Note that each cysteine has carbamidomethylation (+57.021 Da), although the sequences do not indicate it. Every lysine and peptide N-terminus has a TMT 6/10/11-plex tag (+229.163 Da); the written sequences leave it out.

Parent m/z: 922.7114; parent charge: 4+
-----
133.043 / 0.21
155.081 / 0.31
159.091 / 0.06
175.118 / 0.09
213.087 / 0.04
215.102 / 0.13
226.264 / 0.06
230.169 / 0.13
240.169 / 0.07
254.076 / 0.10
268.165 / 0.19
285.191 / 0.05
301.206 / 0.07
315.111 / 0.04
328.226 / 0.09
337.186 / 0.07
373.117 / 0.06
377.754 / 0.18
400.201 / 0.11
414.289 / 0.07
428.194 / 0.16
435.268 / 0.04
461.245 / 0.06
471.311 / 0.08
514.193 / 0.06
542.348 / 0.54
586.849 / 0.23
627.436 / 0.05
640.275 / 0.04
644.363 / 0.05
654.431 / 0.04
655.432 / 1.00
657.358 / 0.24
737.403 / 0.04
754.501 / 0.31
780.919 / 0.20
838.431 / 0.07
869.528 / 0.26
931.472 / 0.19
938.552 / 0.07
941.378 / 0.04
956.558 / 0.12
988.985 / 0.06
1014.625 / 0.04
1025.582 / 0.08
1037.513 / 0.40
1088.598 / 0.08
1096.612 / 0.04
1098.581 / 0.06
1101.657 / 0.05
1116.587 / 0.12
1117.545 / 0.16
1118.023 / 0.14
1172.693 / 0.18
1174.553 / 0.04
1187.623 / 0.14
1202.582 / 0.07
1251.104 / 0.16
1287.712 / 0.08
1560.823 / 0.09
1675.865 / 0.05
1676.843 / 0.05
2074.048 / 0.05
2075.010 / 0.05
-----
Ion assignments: [(655.432, "b5"), (542.348, "b4"), (1037.513, "y16²⁺"), (155.081, "PG internal"), (754.501, "b6"), (869.528, "b7"), (586.849, "y9²⁺"), (133.043, "C(cam) immonium"), (780.919, "y12²⁺"), (268.165, "PGL internal"), (931.472, "y14²⁺"), (1172.693, "y9"), (1251.104, "y20²⁺"), (428.194, "PGLC internal"), (1187.623, "b10"), (215.102, "VD internal"), (230.169, "cleaved tag"), (1116.587, "b9"), (956.558, "b8"), (1560.823, "y12"), (175.118, "y1"), (471.311, "b3"), (1287.712, "y10"), (1088.598, "a9"), (301.206, "b1"), (838.431, "y13²⁺"), (414.289, "b2"), (1202.582, "y19²⁺"), (938.552, "b8-H2O"), (514.193, "PDWD internal"), (373.117, "CPD internal"), (988.985, "y15²⁺"), (159.091, "W immonium"), (461.245, "y4"), (1098.581, "b9-H2O"), (1675.865, "y13"), (644.363, "y10²⁺"), (627.436, "a5"), (1101.657, "y8"), (1014.625, "y7"), (213.087, "PD internal"), (737.403, "y11²⁺"), (640.275, "PGLCPD internal")]
Top candidate: ALGALVDSCAPGLCPDWDSWDASKPVTNAR
Probability: 0.99
Modified residues: only the fixed ones
Precursor error: -1.7 ppm
Share of listed intensity explained: 79%
Backbone bonds with an ion: 23 of 29
Measured neutral mass: 3686.816 Da
Order taken from the database: G12-C14, K24-V26, T27-A29

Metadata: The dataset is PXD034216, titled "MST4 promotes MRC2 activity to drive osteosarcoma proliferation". Taxonomy: Homo sapiens. The protein sample was treated with trypsin for digestion. Spectra from Orbitrap Fusion, fragmentation method HCD.